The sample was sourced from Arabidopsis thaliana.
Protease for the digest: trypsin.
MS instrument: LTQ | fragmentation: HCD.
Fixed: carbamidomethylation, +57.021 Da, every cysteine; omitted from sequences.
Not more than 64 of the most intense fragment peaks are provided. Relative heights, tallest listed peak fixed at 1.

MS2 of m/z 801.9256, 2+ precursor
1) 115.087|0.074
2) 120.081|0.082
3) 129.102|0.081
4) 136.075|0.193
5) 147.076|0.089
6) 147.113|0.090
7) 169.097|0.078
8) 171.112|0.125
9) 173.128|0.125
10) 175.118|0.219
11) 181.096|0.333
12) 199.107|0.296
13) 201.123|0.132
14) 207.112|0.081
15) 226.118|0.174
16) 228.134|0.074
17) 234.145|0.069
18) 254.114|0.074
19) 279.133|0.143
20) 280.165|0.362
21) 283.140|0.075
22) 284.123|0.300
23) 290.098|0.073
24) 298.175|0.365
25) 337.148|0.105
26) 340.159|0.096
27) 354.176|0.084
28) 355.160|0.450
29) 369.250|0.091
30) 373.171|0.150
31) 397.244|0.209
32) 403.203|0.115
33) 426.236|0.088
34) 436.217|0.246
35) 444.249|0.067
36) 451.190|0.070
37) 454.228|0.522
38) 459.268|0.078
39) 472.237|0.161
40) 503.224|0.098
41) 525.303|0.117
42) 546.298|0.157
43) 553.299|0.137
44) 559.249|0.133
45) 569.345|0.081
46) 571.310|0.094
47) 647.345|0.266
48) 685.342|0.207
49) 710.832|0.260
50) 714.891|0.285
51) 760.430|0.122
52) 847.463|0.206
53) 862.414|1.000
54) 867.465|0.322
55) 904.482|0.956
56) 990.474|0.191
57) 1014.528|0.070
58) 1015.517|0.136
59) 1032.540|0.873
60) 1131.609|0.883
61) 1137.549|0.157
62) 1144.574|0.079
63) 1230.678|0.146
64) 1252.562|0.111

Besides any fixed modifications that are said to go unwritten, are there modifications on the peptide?
No modification to report.

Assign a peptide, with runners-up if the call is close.
SSPTVVQGSLTSGNLR 99%

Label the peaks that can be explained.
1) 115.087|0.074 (n/a)
2) 120.081|0.082 (n/a)
3) 129.102|0.081 (n/a)
4) 136.075|0.193 (n/a)
5) 147.076|0.089 (a2+)
6) 147.113|0.090 (n/a)
7) 169.097|0.078 (n/a)
8) 171.112|0.125 (internal PT-CO)
9) 173.128|0.125 (internal TV-CO)
10) 175.118|0.219 (y1+)
11) 181.096|0.333 (internal PT-H2O)
12) 199.107|0.296 (internal PT)
13) 201.123|0.132 (internal TV)
14) 207.112|0.081 (n/a)
15) 226.118|0.174 (n/a)
16) 228.134|0.074 (internal VQ)
17) 234.145|0.069 (n/a)
18) 254.114|0.074 (b3-H2O+)
19) 279.133|0.143 (n/a)
20) 280.165|0.362 (internal PTV-H2O)
21) 283.140|0.075 (n/a)
22) 284.123|0.300 (n/a)
23) 290.098|0.073 (n/a)
24) 298.175|0.365 (internal PTV)
25) 337.148|0.105 (n/a)
26) 340.159|0.096 (n/a)
27) 354.176|0.084 (n/a)
28) 355.160|0.450 (b4-H2O+)
29) 369.250|0.091 (n/a)
30) 373.171|0.150 (b4+)
31) 397.244|0.209 (internal PTVV)
32) 403.203|0.115 (n/a)
33) 426.236|0.088 (n/a)
34) 436.217|0.246 (n/a)
35) 444.249|0.067 (n/a)
36) 451.190|0.070 (n/a)
37) 454.228|0.522 (b5-H2O+)
38) 459.268|0.078 (y4+)
39) 472.237|0.161 (b5+)
40) 503.224|0.098 (n/a)
41) 525.303|0.117 (internal PTVVQ)
42) 546.298|0.157 (y5+)
43) 553.299|0.137 (b6-H2O+)
44) 559.249|0.133 (n/a)
45) 569.345|0.081 (n/a)
46) 571.310|0.094 (b6+)
47) 647.345|0.266 (y6+)
48) 685.342|0.207 (n/a)
49) 710.832|0.260 (n/a)
50) 714.891|0.285 (y14++)
51) 760.430|0.122 (y7+)
52) 847.463|0.206 (y8+)
53) 862.414|1.000 (n/a)
54) 867.465|0.322 (n/a)
55) 904.482|0.956 (y9+)
56) 990.474|0.191 (n/a)
57) 1014.528|0.070 (y10-H2O+)
58) 1015.517|0.136 (y10-NH3+)
59) 1032.540|0.873 (y10+)
60) 1131.609|0.883 (y11+)
61) 1137.549|0.157 (n/a)
62) 1144.574|0.079 (b12+)
63) 1230.678|0.146 (y12+)
64) 1252.562|0.111 (n/a)

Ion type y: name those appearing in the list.
y1, y4, y5, y6, y7, y8, y9, y10, y11, y12 and y14.

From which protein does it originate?
Coatomer subunit beta-1 (At4g31480, Q9SV21), residues 532 to 547; it is shared, with other genes numbering 1.

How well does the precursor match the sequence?
The calculated m/z equals 801.9259; accordingly, the error equals -0.4 ppm.